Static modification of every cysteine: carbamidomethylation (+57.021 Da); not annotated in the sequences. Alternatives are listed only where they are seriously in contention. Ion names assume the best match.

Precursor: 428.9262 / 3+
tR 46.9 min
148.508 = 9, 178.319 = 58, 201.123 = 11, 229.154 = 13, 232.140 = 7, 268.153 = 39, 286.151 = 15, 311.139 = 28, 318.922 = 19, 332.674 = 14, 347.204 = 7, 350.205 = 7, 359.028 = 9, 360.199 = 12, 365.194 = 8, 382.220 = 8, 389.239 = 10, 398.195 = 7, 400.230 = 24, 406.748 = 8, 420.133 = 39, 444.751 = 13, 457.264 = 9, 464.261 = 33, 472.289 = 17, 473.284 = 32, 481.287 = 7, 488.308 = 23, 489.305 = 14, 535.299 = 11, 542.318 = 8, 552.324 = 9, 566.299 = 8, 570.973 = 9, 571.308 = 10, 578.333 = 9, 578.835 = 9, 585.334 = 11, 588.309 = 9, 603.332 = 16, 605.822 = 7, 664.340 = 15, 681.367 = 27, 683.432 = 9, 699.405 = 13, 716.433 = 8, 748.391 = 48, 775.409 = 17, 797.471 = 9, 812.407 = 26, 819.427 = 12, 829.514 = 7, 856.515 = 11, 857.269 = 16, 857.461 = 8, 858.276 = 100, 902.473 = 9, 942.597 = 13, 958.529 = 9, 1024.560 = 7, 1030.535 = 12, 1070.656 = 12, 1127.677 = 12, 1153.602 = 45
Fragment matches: y2 = 232.140, b6++ = 350.205, y3 = 360.199, b7++ = 406.748, z4 = 457.264, y4 = 473.284, c4 = 489.305, z10++ = 578.333, z10++ isotope = 578.835, z6 = 683.432, b6 = 699.405, c6 = 716.433, z7 = 797.471, c7 = 829.514, c8 = 942.597, c9 = 1070.656, c10 = 1127.677
Top hit: LKTENLLLQGR (99%)
Formula: C56H101N17O17
Monoisotopic mass: 1283.7561 Da
Precursor error: +0.5 ppm
Explained intensity: 18%
Bonds covered: 8 of 10
Order taken from the database: K2-E4

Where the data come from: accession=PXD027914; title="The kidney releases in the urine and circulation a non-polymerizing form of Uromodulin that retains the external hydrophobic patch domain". enzyme=trypsin. Which fragmentation method? EThcD.